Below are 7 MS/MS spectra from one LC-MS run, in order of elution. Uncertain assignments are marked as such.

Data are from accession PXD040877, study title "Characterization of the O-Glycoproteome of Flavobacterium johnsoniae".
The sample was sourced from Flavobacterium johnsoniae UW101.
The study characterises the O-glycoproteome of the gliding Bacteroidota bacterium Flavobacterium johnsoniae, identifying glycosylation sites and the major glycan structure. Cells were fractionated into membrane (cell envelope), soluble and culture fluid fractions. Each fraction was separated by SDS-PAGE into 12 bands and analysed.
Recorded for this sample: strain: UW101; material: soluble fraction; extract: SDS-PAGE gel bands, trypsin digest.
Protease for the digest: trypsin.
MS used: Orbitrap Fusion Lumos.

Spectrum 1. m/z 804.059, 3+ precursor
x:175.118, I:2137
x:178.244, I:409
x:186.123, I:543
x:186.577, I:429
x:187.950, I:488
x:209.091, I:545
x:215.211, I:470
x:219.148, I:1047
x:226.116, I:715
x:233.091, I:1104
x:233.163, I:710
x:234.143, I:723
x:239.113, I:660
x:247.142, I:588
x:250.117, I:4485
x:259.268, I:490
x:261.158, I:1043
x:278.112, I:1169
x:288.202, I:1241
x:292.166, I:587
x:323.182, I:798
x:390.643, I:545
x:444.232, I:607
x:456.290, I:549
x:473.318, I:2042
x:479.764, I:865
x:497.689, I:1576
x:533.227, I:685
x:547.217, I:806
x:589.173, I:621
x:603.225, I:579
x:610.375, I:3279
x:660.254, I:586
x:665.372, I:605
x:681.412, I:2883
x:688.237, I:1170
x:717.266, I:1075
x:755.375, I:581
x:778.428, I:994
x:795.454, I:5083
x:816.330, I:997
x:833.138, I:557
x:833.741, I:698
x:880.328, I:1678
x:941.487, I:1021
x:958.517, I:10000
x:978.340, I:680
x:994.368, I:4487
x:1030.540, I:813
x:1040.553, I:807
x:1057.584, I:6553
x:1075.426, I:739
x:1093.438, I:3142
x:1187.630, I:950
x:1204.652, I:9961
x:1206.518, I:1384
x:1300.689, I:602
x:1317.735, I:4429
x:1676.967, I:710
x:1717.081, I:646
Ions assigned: 175.118 -> y1 +R, 288.202 -> y2 +I, 473.318 -> y3 +K[Carbamidomethyl], 610.375 -> y4 +H, 681.412 -> y5 +A, 795.454 -> y6 +N, 958.517 -> y7 +Y, 479.764 -> y7^2, 1057.584 -> y8 +V, 1204.652 -> y9 +F, 1317.735 -> y10 +I, 278.112 -> b2 +NY, 880.328 -> b7, 994.368 -> b8 +N, 497.689 -> b8^2, 1093.438 -> b9 +V, 547.217 -> b9^2, 1206.518 -> b10 +I, 456.290 -> y3-NH3, 778.428 -> y6-NH3, 941.487 -> y7-NH3, 1040.553 -> y8-NH3, 1187.630 -> y9-NH3, 1075.426 -> b9-H2O, 250.117 -> a2, 219.148 -> int. FV-CO, 233.163 -> int. IF-CO, 247.142 -> int. FV, 261.158 -> int. IF, 292.166 -> int. YK, 323.182 -> int. HK[Carbamidomethyl]
Putative peptide: NYKDEDDNVIFVYNAHK[Carbamidomethyl]IR
Confidence: more likely than not

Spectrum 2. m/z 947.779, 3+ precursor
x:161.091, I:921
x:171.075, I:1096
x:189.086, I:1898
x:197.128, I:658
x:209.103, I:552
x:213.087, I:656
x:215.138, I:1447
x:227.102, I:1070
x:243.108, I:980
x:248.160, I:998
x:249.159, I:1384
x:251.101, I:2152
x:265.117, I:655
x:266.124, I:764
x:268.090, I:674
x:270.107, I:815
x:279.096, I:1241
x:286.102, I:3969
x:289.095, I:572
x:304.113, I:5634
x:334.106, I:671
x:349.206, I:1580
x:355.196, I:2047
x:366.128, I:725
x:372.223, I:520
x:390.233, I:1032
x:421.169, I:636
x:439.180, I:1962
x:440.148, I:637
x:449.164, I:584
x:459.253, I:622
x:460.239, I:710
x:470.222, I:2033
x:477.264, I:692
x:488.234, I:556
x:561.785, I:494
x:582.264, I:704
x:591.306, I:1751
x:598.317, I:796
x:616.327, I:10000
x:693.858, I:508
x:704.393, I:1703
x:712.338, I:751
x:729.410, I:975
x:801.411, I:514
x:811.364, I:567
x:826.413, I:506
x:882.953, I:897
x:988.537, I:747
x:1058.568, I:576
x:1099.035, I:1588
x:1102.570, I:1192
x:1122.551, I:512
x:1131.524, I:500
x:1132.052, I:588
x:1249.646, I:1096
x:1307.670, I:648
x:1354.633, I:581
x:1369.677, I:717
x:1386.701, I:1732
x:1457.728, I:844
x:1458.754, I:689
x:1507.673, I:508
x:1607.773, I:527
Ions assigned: 248.160 -> y2 +TK, 349.206 -> y3 +T, 477.264 -> y4 +Q, 591.306 -> y5 +N, 704.393 -> y6 +L, 459.253 -> y8^2 +NV, 988.537 -> y9 +A, 1102.570 -> y10 +N, 1249.646 -> y11 +F, 1386.701 -> y12 +H, 693.858 -> y12^2, 1457.728 -> y13 +A, 826.413 -> y15^2 +GH, 882.953 -> y16^2 +L, 189.086 -> b2 +TS, 304.113 -> b3 +D, 460.239 -> y4-NH3, 616.327 -> y11-H2O^2, 1369.677 -> y12-NH3, 171.075 -> b2-H2O, 286.102 -> b3-H2O, 449.164 -> b4-H2O, 161.091 -> a2, 209.103 -> int. HA, 243.108 -> int. NQ, 251.101 -> int. DY-CO, 266.124 -> int. GHA, 279.096 -> int. DY, 334.106 -> int. GM[Oxidation]E, 366.128 -> int. SDY, 440.148 -> int. M[Oxidation]EY
Putative peptide: TSDYLGM[Oxidation]EYLGHAHFNANVLNQTTK picked at isotope +1
Confidence: almost certain

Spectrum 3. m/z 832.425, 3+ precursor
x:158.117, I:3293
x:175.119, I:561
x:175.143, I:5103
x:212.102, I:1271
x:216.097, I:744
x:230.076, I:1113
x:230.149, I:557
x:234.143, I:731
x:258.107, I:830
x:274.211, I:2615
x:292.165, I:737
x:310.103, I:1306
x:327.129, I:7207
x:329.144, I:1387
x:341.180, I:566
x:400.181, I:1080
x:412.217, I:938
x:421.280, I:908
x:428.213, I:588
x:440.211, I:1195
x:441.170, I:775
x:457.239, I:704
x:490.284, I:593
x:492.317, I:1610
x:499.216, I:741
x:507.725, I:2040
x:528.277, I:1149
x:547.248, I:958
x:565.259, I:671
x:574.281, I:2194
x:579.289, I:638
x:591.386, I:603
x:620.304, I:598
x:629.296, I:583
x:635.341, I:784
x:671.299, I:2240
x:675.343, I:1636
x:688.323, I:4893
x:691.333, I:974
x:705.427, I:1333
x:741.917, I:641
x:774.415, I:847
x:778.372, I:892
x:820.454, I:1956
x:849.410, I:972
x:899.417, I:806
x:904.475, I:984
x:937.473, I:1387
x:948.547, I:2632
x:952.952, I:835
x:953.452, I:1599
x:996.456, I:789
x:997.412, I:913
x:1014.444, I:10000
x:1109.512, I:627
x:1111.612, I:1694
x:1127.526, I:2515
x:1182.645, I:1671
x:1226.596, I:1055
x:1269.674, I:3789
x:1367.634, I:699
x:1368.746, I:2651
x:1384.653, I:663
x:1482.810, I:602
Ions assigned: nothing assigned
Putative peptide: no reliable match

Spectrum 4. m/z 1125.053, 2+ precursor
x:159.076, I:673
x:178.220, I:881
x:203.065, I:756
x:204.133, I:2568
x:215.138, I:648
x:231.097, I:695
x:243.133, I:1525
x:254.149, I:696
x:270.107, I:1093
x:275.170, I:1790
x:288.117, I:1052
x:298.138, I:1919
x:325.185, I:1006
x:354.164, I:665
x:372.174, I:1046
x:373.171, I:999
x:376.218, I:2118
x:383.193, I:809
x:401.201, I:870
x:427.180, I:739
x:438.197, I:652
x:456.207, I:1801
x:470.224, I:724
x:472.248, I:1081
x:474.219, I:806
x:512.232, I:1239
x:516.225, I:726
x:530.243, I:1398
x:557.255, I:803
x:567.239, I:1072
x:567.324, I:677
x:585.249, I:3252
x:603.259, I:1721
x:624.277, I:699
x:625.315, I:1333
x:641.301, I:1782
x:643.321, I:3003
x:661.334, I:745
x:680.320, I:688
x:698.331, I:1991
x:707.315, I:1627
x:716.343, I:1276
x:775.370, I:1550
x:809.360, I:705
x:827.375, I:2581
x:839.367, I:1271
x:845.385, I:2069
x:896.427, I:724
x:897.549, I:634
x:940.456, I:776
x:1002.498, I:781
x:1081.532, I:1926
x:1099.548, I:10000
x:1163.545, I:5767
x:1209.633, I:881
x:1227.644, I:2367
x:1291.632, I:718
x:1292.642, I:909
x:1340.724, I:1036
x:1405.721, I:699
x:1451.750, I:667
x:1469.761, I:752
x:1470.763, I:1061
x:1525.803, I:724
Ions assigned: 204.133 -> y2 +GK, 275.170 -> y3 +A, 376.218 -> y4 +T, 839.367 -> y7 +NW[Oxidation]M[Oxidation], 1163.545 -> y11, 1291.632 -> y12 +K, 203.065 -> b2 +DS, 373.171 -> b4 +LG, 474.219 -> b5 +T, 603.259 -> b6 +E, 716.343 -> b7 +L, 845.385 -> b8 +E, 707.315 -> y6-H2O, 775.370 -> y7-CH4SO, 1002.498 -> y10-CH4SO, 1099.548 -> y11-CH4SO, 1227.644 -> y12-CH4SO, 1340.724 -> y13-CH4SO, 1469.761 -> y14-CH4SO, 298.138 -> b3-H2O, 456.207 -> b5-H2O, 585.249 -> b6-H2O, 698.331 -> b7-H2O, 827.375 -> b8-H2O, 940.456 -> b9-H2O, 270.107 -> int. GTE-H2O, 288.117 -> int. GTE, 325.185 -> int. PGAV, 354.164 -> int. ELE-H2O, 372.174 -> int. ELE, 401.201 -> int. LGTE, 641.301 -> int. PGAVNW[Oxidation], 1292.642 -> y12 13C, 1470.763 -> y14-CH4SO 13C
Putative peptide: DSLGTELEIKPGAVNW[Oxidation]M[Oxidation]TAGK
Confidence: more likely than not

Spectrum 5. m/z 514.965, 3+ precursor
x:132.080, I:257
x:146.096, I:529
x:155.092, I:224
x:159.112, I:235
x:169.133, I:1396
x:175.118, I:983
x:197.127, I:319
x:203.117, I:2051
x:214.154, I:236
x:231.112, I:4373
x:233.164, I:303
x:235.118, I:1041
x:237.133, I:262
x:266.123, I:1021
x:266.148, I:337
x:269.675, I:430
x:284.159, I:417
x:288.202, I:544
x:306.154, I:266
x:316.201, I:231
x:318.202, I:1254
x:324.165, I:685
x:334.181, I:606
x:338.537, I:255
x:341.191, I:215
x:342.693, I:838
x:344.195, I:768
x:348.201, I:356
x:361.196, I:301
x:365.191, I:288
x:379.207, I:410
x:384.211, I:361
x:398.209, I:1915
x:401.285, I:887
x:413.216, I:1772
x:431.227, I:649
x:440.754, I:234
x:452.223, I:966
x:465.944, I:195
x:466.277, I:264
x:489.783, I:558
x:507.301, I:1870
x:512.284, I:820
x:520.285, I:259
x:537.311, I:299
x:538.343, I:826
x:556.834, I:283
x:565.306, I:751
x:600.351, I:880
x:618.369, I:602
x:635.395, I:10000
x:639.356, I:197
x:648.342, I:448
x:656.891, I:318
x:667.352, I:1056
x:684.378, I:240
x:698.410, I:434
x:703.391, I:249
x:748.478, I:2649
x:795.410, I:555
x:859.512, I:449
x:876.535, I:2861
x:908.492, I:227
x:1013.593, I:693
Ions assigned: 175.118 -> y1 +R, 288.202 -> y2 +L, 401.285 -> y3 +I, 538.343 -> y4 +H, 269.675 -> y4^2, 635.395 -> y5 +P, 318.202 -> y5^2, 748.478 -> y6 +I, 876.535 -> y7 +Q, 1013.593 -> y8 +H, 507.301 -> y8^2, 556.834 -> y9^2 +V, 600.351 -> y10^2 +S, 656.891 -> y11^2 +I, 231.112 -> b2 +[Delta:H(2)C(2)]-FG, 344.195 -> b3 +I, 431.227 -> b4 +S, 667.352 -> b6 +VH, 334.181 -> b6^2, 795.410 -> b7 +Q, 398.209 -> b7^2, 908.492 -> b8 +I, 618.369 -> y5-NH3, 859.512 -> y7-NH3, 413.216 -> b4-H2O, 512.284 -> b5-H2O, 146.096 -> a1, 203.117 -> a2, 316.201 -> a3, 639.356 -> a6, 235.118 -> int. PH, 237.133 -> int. VH, 266.123 -> int. HQ, 306.154 -> int. SVH-H2O, 324.165 -> int. SVH, 348.201 -> int. IPH, 365.191 -> int. VHQ, 379.207 -> int. HQI, 452.223 -> int. SVHQ
Putative peptide: [Delta:H(2)C(2)]-FGISVHQIPHILR
Confidence: about even

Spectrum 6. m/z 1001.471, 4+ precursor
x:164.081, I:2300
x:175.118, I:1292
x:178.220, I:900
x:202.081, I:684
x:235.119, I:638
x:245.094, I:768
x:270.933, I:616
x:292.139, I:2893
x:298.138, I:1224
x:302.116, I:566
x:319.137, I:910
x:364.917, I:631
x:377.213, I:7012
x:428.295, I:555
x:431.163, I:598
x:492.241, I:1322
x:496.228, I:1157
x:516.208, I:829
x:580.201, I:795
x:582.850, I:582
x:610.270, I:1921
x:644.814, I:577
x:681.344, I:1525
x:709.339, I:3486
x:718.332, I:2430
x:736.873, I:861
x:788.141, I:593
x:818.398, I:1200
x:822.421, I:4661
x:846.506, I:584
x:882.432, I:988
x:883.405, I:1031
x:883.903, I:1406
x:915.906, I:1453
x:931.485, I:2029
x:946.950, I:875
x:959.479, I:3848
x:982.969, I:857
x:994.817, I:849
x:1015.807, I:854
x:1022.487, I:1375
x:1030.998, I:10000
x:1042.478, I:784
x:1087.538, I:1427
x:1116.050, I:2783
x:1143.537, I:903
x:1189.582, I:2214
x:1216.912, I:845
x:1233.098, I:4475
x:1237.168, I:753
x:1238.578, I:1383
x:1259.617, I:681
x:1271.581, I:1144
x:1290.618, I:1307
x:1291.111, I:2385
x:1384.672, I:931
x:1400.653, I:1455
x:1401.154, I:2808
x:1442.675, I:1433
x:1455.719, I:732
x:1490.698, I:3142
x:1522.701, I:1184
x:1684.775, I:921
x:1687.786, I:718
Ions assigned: 175.118 -> y1 +R, 377.213 -> y3 +TT, 492.241 -> y4 +D, 718.332 -> y6 +PE, 644.814 -> y11^2, 736.873 -> y13^2 +AI, 818.398 -> y14^2 +Y, 882.432 -> y15^2 +Q, 946.950 -> y16^2 +E, 1030.998 -> y18^2 +PA, 1087.538 -> y19^2 +L, 1116.050 -> y20^2 +G, 1189.582 -> y21^2 +F, 1233.098 -> y22^2 +S, 1290.618 -> y23^2 +D, 1400.653 -> y25^2 +GY, 1522.701 -> y27^2 +PM[Oxidation], 164.081 -> b1 +[Delta:H(2)C(2)]-H, 292.139 -> b2 +Q, 496.228 -> b4 +GF, 610.270 -> b5 +N, 709.339 -> b6 +V, 822.421 -> b7 +L, 959.479 -> b8 +H, 1042.478 -> y9-NH3, 1143.537 -> y10-NH3, 1271.581 -> y11-NH3, 1384.672 -> y12-NH3, 1455.719 -> y13-NH3, 1022.487 -> y18-NH3^2, 1490.698 -> y27-CH4SO^2, 681.344 -> a6, 931.485 -> a8, 235.119 -> int. HP, 245.094 -> int. PM[Oxidation], 298.138 -> int. PAE, 302.116 -> int. PM[Oxidation]G, 319.137 -> int. GFN, 580.201 -> int. PM[Oxidation]GYD, 1291.111 -> y23^2 13C, 1401.154 -> y25^2 13C
Putative peptide: [Delta:H(2)C(2)]-HQGFNVLHPM[Oxidation]GYDSFGLPAEQYAIQTGQRPEDTTR
Confidence: highly likely

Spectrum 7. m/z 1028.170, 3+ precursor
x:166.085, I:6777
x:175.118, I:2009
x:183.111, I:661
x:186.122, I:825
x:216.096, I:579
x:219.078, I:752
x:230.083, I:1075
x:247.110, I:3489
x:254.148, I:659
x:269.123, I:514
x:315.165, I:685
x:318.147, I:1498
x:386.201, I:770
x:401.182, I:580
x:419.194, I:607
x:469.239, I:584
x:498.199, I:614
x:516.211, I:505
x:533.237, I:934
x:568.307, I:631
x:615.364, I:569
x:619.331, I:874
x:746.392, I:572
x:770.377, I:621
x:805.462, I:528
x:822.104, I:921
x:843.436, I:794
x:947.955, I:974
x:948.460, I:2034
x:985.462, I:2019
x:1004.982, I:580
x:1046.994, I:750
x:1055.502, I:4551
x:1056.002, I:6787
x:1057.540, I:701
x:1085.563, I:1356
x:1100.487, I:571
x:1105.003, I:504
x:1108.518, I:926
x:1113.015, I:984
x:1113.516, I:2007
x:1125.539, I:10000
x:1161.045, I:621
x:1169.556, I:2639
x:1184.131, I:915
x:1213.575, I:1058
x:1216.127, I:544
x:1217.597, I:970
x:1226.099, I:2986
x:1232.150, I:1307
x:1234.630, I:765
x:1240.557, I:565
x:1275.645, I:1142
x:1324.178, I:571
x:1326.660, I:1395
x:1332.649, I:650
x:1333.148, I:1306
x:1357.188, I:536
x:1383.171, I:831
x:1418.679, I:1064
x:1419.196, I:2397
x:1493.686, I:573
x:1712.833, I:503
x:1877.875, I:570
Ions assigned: 175.118 -> y1 +R, 1125.539 -> y8, 1240.557 -> y9 +D, 947.955 -> y15^2, 1004.982 -> y16^2 +N, 1055.502 -> y17^2 +T, 1113.015 -> y18^2 +D, 1169.556 -> y19^2 +L, 1226.099 -> y20^2 +I, 1275.645 -> y21^2 +V, 1332.649 -> y22^2 +N, 1383.171 -> y23^2 +T, 1418.679 -> y24^2 +A, 247.110 -> b2 +VM[Oxidation], 318.147 -> b3 +A, 419.194 -> b4 +T, 533.237 -> b5 +N, 619.331 -> y4-H2O, 1108.518 -> y8-NH3, 1493.686 -> y11-NH3, 1877.875 -> y15-NH3, 1046.994 -> y17-NH3^2, 1161.045 -> y19-NH3^2, 1217.597 -> y20-NH3^2, 183.111 -> b2-CH4SO, 254.148 -> b3-CH4SO, 401.182 -> b4-H2O, 469.239 -> b5-CH4SO, 516.211 -> b5-NH3, 568.307 -> b6-CH4SO, 216.096 -> int. TN, 219.078 -> int. M[Oxidation]A, 315.165 -> int. TNV, 386.201 -> int. ATNV, 948.460 -> y15^2 13C, 1056.002 -> y17^2 13C, 1113.516 -> y18^2 13C, 1333.148 -> y22^2 13C
Putative peptide: VM[Oxidation]ATNVILDTNPSSINRDPYNNW[Oxidation]FLR
Confidence: more likely than not